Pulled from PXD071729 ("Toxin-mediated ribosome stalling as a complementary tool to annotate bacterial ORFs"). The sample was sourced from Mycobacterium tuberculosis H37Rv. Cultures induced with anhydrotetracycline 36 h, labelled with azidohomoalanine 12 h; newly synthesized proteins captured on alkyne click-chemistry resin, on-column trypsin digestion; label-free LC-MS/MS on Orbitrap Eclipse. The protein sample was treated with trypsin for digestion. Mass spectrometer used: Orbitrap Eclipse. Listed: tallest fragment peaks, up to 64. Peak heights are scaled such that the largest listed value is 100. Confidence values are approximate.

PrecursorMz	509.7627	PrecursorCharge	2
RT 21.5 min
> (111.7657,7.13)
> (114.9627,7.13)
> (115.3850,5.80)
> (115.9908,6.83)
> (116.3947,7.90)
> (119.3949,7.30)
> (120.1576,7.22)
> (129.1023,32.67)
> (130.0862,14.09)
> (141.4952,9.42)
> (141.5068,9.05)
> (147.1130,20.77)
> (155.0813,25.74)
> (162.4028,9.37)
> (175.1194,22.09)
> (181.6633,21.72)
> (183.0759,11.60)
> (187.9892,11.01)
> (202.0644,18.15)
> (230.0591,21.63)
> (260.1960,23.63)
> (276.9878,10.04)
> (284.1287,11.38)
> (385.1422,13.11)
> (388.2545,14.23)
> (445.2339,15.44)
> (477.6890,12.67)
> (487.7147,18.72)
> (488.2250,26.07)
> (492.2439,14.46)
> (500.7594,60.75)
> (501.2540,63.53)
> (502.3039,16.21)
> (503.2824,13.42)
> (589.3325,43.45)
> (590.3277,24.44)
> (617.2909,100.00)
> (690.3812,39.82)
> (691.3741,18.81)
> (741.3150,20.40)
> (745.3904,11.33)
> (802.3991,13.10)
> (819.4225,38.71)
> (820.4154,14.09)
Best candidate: QAETSNGALK
Reliability: near certain
Modified residues: none
Chemical formula: C41H71N13O17
Monoisotopic mass: 1017.5091 Da
Precursor mass error: +1.7 ppm
Matched intensity: 45%
Cleavages seen: 7 of 9
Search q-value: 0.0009
Source protein: Probable PhiRv1 phage protein (Rv1576c, O06614)
Protein positions: 366-375
Protein's organism: Mycobacterium tuberculosis
Observed mass: 1017.511 Da
Stretches of unproven order: Q1-A2, G7-A8
Annotation:
mz,ion
129.1023,y1-H2O
130.0862,y1-NH3
147.1130,y1
183.0759,b2-NH3
260.1960,y2
388.2545,y4
500.7594,parent-H2O²⁺
501.2540,parent-NH3²⁺
502.3039,y5
589.3325,y6
690.3812,y7
741.3150,b8-H2O
802.3991,y8-NH3
819.4225,y8